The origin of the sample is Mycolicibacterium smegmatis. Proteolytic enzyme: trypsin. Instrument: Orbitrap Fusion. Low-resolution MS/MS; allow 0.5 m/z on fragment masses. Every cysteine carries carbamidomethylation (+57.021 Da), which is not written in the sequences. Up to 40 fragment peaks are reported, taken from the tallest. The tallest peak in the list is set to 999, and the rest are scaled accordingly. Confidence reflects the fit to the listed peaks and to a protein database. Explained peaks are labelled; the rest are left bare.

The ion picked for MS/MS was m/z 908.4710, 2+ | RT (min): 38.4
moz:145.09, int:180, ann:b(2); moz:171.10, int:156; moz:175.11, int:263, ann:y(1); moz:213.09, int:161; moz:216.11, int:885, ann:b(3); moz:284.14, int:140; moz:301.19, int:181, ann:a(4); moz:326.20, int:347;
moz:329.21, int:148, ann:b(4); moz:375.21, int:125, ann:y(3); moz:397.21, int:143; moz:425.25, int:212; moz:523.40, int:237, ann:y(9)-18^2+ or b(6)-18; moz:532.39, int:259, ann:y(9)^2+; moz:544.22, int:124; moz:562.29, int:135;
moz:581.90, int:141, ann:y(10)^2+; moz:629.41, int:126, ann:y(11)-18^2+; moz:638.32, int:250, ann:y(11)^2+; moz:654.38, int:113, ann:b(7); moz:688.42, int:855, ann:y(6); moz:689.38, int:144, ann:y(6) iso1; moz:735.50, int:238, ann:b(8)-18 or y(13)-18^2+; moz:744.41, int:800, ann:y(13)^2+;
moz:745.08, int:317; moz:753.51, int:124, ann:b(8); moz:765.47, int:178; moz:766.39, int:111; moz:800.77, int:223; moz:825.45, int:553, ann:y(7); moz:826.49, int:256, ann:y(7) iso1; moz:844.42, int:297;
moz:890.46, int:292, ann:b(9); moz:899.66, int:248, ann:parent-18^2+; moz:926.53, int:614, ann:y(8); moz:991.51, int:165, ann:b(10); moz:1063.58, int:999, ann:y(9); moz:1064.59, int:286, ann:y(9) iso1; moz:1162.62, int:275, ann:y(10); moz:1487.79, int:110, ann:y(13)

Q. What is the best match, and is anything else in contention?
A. SGALPDLVHTHPSETVR, probability 0.99

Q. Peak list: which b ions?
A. b2, b3, b4, b7, b8, b9 and b10.